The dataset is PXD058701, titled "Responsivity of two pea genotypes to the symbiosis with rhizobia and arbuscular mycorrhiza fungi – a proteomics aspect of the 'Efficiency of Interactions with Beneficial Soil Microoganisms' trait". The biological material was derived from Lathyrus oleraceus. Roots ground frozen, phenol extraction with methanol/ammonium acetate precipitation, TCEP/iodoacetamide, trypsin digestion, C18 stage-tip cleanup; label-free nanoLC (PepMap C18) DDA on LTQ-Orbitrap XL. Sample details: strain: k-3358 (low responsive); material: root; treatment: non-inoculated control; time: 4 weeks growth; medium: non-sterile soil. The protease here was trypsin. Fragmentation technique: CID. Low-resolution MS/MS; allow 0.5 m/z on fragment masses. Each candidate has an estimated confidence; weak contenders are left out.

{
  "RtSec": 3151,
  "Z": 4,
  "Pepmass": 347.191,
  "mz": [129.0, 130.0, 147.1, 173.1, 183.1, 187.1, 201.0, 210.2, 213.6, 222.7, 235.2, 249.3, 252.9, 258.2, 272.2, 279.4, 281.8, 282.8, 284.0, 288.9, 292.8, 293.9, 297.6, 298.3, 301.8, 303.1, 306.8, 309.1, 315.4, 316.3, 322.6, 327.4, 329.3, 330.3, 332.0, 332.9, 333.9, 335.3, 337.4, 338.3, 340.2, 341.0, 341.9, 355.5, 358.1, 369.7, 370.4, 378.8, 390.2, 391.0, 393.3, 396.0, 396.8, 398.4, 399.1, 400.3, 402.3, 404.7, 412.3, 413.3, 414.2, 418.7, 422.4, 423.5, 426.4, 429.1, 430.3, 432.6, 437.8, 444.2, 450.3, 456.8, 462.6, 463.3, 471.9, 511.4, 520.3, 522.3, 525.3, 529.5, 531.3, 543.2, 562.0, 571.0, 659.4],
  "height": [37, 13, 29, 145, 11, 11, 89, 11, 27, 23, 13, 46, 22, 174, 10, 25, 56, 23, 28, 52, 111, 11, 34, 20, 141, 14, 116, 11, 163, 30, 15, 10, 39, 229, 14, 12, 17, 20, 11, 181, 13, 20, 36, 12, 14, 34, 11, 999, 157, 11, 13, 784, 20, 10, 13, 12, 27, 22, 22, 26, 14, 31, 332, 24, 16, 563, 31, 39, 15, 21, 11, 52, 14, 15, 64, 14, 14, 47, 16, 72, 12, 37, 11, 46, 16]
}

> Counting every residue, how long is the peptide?
The peptide is 12 residues long.

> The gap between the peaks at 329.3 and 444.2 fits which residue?
The step is 114.9; aspartate (D) has residue mass 115.0 and matches it.

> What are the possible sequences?
TVKDVSPHEFVK, confident, 99%

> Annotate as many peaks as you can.
y6 2+ at 378.8; y10 3+ at 396.0; y11 3+ at 429.1; y7 2+ at 422.4; y5 2+ at 330.3; a2 at 173.1; b6-H2O 2+ at 306.8; b2 at 201.0; y4 at 522.3; b3 at 329.3; b5 at 543.2; y1 at 147.1; b4 at 444.2

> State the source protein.
Protein component of the small (40S) ribosomal subunit (KIW84_044808, A0A9D5ATF0, Pisum sativum), residues 6 to 17 (shared; other genes: 1).

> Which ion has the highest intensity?
The ion y6 2+ accounts for m/z 378.8: the last 6 residues (PHEFVK), charge 2+.